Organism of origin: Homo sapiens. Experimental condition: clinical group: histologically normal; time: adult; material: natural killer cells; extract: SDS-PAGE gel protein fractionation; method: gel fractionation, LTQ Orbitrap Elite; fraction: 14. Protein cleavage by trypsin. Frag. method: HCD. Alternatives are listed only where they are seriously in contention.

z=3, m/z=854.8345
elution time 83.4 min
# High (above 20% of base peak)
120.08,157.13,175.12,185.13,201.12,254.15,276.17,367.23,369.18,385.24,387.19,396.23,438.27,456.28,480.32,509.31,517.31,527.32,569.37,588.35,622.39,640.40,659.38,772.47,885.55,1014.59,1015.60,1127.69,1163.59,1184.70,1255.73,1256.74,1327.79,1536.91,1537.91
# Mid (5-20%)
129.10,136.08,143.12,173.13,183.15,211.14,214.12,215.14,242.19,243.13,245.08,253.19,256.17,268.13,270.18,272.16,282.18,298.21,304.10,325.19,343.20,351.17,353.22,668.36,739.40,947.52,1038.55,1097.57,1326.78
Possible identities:
#1 ALLSLAAPSTTPLAAGLELLAAQLTR, confident
Mods: none | Chemical formula: C115H200N30O35 | Matched intensity: 67% | Protein: Protein PEAK3 (PEAK3, Q6ZS72) | Taxon: Homo sapiens | Stretches of unproven order: A1-L2, L5-A6, P8-T11, P12-L13, Q23-L24
Matched peaks: 175.12 y1, 276.17 y2, 517.31 y4, 588.35 y5, 659.38 y6, 772.47 y7, 885.55 y8, 1014.59 y9, 1127.69 y10, 1184.70 y11, 1255.73 y12, 1326.78 y13, 1536.91 y15, 185.13 b2, 298.21 b3, 385.24 b4, 569.37 b6, 640.40 b7, 367.23 b4-H2O, 480.32 b5-H2O, 622.39 b7-H2O, 157.13 a2, 173.13 int LS-CO, 183.15 int PL-CO, 201.12 int LS, 211.14 int PL, 215.14 int LT, 243.13 int LE, 254.15 int SLA-H2O, 256.17 int LAA, 272.16 int SLA, 282.18 int PLA, 325.19 int QLT-H2O, 343.20 int QLT, 353.22 int LAAP, 387.19 int PSTT, 1256.74 y12 M+1, 1327.79 y13 M+1, 1537.91 y15 M+1